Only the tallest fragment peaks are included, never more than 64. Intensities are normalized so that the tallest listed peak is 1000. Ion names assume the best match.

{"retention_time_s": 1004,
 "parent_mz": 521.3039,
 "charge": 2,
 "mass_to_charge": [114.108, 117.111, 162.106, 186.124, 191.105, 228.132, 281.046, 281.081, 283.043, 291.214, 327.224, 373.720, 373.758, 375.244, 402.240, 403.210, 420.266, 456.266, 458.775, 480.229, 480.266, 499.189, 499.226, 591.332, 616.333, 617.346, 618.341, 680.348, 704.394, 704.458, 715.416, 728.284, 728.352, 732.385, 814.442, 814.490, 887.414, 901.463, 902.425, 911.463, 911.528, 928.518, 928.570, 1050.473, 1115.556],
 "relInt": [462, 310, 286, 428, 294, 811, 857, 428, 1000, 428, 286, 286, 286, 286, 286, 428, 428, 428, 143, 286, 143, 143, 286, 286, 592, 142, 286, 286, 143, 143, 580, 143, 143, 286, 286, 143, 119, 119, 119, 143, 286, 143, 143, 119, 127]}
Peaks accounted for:
b2+: 228.132
y6+: 616.333
y7+: 715.416
y9-NH3++: 456.266
y4+: 402.240
y8+: 814.490
y9-NH3+: 911.463
y9+: 928.518
y6+ 13C: 617.346
Likeliest peptide: INVVVDLGGR
Est. probability: 99%
Lower-ranked matches: nothing close
Theoretical neutral mass: 1040.5978 Da | Share of listed intensity explained: 24% | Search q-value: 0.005 | Protein match: Peptidase A1 (COLO4_09119, A0A1R3KD79) | Species: Corchorus olitorius | Neutral mass: 1040.593 Da

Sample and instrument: This one is from Corchorus olitorius. ECM proteins extracted with CaCl2 buffer from seedlings, acetone washed, trypsin digested, iTRAQ 4-plex labelled, pooled, SCX fractionated into 8 fractions, nanoLC-MS/MS on TripleTOF 6600 in IDA mode. Experimental condition: run type: fraction series; material: seedling extracellular matrix; extract: CaCl2-extracted cell wall proteins; itraq mix: uninfected control (114), Macrophomina phaseolina infected 24 h (115), 48 h (116), 96 h (117); fraction: SCX fraction 8. Cleaved with trypsin. Measurements were performed with TripleTOF 6600 as the instrument.